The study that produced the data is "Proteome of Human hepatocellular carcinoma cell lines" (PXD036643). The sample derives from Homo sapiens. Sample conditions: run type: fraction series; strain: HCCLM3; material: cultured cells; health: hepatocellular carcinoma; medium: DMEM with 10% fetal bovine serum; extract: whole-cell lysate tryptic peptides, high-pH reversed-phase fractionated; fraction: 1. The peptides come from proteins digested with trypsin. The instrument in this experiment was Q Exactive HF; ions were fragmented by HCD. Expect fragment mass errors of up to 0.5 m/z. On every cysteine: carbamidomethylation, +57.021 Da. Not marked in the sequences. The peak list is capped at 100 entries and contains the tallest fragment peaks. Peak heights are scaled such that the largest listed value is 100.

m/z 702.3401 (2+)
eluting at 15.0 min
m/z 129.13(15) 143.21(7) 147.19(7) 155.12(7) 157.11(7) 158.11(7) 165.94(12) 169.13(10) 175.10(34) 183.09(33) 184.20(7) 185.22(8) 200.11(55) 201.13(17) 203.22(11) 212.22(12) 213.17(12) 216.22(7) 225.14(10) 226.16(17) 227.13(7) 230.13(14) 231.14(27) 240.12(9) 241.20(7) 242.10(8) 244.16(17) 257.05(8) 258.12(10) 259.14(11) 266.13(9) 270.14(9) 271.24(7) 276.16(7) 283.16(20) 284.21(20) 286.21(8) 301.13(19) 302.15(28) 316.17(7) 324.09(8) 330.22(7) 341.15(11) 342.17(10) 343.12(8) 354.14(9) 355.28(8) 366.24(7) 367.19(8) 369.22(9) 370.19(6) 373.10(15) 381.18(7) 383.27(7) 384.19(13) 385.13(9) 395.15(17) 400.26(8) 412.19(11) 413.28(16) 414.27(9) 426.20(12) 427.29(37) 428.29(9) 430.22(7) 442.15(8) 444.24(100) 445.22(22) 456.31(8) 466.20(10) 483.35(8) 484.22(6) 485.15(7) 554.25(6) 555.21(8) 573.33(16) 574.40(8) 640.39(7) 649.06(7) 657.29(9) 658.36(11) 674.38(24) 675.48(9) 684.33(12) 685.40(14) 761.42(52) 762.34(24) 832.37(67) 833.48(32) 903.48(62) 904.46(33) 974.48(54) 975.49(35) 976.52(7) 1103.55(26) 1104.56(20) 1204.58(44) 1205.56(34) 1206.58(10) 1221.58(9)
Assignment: AQTEAAASTEPATR
Reliability: 0.99
Error: -2.3 ppm; Bond coverage: 11 of 13; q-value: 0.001; From protein: ATP-dependent RNA helicase DDX51 (DDX51, Q8N8A6); Residues: 52-65; Neutral mass: 1402.666 Da; Termini: one end was not made by the enzyme
Annotated peaks:
ion	m/z
y4	444.24
y8	832.37
y9	903.48
b2	200.11
y10	974.48
y7	761.42
y12	1204.58
y10 13C	975.49
y12 13C	1205.56
y1	175.10
b2-NH3	183.09
y9 13C	904.46
y8 13C	833.48
y11	1103.55
y7 13C	762.34
y6	674.38
y4 13C	445.22
b3-H2O	283.16
y11 13C	1104.56
b3	301.13
y5	573.33
y4-H2O	426.20
b4-H2O	412.19
y2-NH3	259.14
y2-H2O	258.12
y6 13C	675.48
y6-NH3	657.29
b6-NH3	555.21
y2	276.16
y1-H2O	157.11
y7++	381.18
b4	430.22
y3-NH3	330.22
b6-H2O	554.25